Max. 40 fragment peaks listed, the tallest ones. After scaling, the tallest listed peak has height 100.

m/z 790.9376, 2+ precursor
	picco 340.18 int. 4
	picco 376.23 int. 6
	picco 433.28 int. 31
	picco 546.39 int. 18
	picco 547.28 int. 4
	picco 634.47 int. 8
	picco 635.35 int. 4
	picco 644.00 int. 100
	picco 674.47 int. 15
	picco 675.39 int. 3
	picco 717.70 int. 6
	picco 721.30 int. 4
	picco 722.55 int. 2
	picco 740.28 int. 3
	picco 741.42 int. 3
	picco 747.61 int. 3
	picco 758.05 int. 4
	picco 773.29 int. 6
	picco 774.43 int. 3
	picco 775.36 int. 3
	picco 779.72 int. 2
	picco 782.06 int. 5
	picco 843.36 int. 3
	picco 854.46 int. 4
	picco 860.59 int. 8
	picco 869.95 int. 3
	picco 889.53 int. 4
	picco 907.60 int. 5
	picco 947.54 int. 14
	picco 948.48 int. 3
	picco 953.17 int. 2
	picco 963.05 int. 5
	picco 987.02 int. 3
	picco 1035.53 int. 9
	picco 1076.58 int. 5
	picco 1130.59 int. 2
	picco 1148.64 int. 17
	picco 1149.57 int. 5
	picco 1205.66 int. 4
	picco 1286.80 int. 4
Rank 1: FFPLESWQIGK(tmt)
Reliability: 99%
Modified residues: a TMT 6/10/11-plex tag on K11
Backbone bonds with an ion: 8 of 10
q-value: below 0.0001
From protein: D-dopachrome decarboxylase (DDT, P30046)
Residues: 100-110
Protein's organism: Homo sapiens
Precursor neutral mass: 1579.861 Da
Annotation: y9²⁺ at 644.00; y2 at 433.28; y3 at 546.39; b9 at 1148.64; y4 at 674.47; y6 at 947.54; b8 at 1035.53; b5 at 634.47; y5 at 860.59; y1 at 376.23; y7 at 1076.58; b7 at 907.60; b9 M+1 at 1149.57; precursor-H2O²⁺ at 782.06; b10 at 1205.66; y9 at 1286.80; b6 at 721.30; b5 M+1 at 635.35; y3 M+1 at 547.28; b7-H2O at 889.53; y6 M+1 at 948.48; y4 M+1 at 675.39; b9-H2O at 1130.59

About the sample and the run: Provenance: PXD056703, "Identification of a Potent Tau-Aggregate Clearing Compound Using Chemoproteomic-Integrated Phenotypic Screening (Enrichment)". The sample analysed here came from Homo sapiens. Sample conditions: strain: SH-SY5Y; material: cell lysate; extract: streptavidin enrichment of probe-labelled proteins. For digestion, trypsin was used. Acquired on Orbitrap Fusion Lumos with CID. MS2 resolution: low (0.5 m/z tolerance).